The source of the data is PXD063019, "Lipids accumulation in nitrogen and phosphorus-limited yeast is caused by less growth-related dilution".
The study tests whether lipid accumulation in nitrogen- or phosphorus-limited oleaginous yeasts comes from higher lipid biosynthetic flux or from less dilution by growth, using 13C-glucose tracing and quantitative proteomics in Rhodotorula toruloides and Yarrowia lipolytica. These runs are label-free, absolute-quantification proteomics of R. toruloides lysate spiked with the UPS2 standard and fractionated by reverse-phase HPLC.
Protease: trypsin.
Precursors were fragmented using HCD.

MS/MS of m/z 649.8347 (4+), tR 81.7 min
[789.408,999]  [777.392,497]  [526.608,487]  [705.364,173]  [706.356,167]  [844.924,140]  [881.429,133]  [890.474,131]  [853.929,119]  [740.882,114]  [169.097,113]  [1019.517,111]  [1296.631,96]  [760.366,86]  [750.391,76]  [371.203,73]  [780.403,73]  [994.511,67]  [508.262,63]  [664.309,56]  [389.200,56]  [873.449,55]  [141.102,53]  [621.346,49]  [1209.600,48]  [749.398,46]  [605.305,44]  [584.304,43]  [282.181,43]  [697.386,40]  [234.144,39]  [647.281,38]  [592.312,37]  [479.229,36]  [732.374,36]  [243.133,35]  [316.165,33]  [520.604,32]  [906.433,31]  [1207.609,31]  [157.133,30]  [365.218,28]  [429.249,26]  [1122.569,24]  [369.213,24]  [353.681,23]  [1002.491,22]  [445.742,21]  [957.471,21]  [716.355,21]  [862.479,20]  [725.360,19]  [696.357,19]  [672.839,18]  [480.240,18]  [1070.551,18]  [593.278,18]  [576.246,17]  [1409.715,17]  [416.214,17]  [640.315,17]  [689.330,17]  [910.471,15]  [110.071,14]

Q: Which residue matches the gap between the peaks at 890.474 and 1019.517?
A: The gap equals 129.043 and corresponds to glutamate (E), which has a residue mass of 129.043.

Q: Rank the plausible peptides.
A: {"LPFAYNALEPAISSQIMELHHSK": 0.98}

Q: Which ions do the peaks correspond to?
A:
110.071 imm H
141.102 int. PA-CO
169.097 int. PA
234.144 y2
243.133 int. LE
282.181 int. PAI
316.165 int. PFA
369.213 int. PAIS
371.203 y3
416.214 int. ISSQ
429.249 b4
479.229 int. PFAY
508.262 y4
526.608 y14(3+)
584.304 int. PAISSQ
592.312 b5
605.305 y10(2+)
621.346 y5
664.309 int. PFAYNA
689.330 b6-NH3
696.357 y12-H2O(2+)
705.364 y12(2+)
706.356 b6
732.374 y6-H2O
740.882 y13(2+)
749.398 a7
750.391 y6
760.366 b7-NH3
777.392 b7
780.403 y14-H2O(2+)
789.408 y14(2+)
844.924 y15-H2O(2+)
853.929 y15(2+)
862.479 a8
873.449 b8-NH3
881.429 y7
890.474 b8
910.471 y16(2+)
994.511 y8
1002.491 b9-NH3
1019.517 b9
1122.569 y9
1209.600 y10
1296.631 y11
1409.715 y12

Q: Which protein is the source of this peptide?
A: Superoxide dismutase (AAT19DRAFT_15909, A0A2T0A5F0, Rhodotorula toruloides), residues 22 to 44.

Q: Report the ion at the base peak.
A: Peak m/z 789.408 -> y14(2+): the last 14 residues (PAISSQIMELHHSK), charge 2+.

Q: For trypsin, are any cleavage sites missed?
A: The peptide contains none.